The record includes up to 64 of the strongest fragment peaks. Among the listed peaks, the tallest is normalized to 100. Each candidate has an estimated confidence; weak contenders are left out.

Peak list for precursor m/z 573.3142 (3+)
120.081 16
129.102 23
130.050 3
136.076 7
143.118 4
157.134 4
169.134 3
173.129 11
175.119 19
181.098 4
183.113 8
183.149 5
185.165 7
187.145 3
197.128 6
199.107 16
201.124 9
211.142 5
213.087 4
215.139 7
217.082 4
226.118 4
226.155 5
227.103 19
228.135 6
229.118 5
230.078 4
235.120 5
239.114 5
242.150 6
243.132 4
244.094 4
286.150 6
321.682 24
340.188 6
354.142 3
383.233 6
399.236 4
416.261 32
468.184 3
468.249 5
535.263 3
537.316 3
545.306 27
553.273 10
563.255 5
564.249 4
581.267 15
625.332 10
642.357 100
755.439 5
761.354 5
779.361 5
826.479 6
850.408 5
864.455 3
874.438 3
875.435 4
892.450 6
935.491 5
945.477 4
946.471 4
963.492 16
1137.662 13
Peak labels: 175.119 -> y1 +R; 416.261 -> y3 +LQ; 545.306 -> y4 +E; 642.357 -> y5 +P; 321.682 -> y5^2; 755.439 -> y6 +I; 826.479 -> y7 +A; 1137.662 -> y10 +PTL; 228.135 -> b2 +LN; 581.267 -> b5 +DTH; 779.361 -> b7 +PT; 892.450 -> b8 +L; 963.492 -> b9 +A; 286.150 -> y2-NH3; 399.236 -> y3-NH3; 625.332 -> y5-NH3; 563.255 -> b5-H2O; 761.354 -> b7-H2O; 874.438 -> b8-H2O; 875.435 -> b8-NH3; 945.477 -> b9-H2O; 946.471 -> b9-NH3; 553.273 -> a5; 864.455 -> a8; 935.491 -> a9; 181.098 -> internal-PT-H2O; 183.149 -> internal-IP-CO; 187.145 -> internal-TL-CO; 197.128 -> internal-TL-H2O; 199.107 -> internal-PT; 211.142 -> internal-IP; 215.139 -> internal-TL; 217.082 -> internal-DT; 227.103 -> internal-PE; 230.078 -> internal-ND; 235.120 -> internal-HP; 239.114 -> internal-TH; 242.150 -> internal-LQ; 243.132 -> internal-EL; 340.188 -> internal-IPE; 354.142 -> internal-DTH; 468.184 -> internal-NDTH
Ranking: {"LNDTHPTLAIPELQR": 0.99}
Modifications: none | Molecular formula: C75H124N22O24 | Calculated mass: 1716.9159 Da | Matched intensity: 76% | Bonds covered: 9 of 14 | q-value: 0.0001 | Precursor neutral mass: 1716.921 Da | Order not shown by the fragments: L1-N2, D3-H5, P6-T7, L13-Q14

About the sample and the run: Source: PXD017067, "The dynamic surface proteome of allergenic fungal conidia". Live conidia washed in ammonium bicarbonate, shaved with trypsin for 5 min, filtered and dried; secreted proteins purified by C4 SPE and digested. Nano-RSLC C18 reversed-phase, Q Exactive Plus/HF, positive mode, Top10 DDA with HCD. Protease used: trypsin.